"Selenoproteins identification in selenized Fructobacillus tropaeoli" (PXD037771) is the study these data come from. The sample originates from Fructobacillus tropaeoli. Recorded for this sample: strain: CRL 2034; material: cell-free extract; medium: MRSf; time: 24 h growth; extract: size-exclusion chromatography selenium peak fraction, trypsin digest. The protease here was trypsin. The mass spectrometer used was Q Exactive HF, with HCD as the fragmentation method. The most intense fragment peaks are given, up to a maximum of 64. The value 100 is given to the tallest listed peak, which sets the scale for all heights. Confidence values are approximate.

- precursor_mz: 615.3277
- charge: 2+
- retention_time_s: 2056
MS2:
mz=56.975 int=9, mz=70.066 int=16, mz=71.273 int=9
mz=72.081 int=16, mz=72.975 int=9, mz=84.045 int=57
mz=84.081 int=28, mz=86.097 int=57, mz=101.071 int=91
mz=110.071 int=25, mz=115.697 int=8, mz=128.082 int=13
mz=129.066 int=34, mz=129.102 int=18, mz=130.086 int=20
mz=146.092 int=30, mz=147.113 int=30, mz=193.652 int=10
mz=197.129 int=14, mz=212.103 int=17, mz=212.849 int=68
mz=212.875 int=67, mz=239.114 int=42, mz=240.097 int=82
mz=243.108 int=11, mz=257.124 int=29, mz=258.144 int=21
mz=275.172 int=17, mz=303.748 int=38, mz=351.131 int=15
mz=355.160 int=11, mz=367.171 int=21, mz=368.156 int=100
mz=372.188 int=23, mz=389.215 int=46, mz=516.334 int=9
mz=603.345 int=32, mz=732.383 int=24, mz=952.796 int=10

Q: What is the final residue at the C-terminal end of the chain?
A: Lysine [K].

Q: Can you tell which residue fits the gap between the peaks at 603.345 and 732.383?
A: The peaks are 129.038 apart, matching glutamate (E) with residue mass 129.043.

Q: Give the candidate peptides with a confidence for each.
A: {"QQQIETLNQK": "99%"}

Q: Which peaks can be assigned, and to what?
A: y1 147.11, y2 275.17, y3 389.22, y5 603.35, y6 732.38, b2 257.12, y1-H2O 129.10, y1-NH3 130.09, y2-NH3 258.14, y3-NH3 372.19, b2-H2O 239.11, b2-NH3 240.10, b3-H2O 367.17, b3-NH3 368.16, a1 101.07, int. NQ 243.11, immonium E-H2O 84.05, immonium K-NH3 84.08, immonium L/I 86.10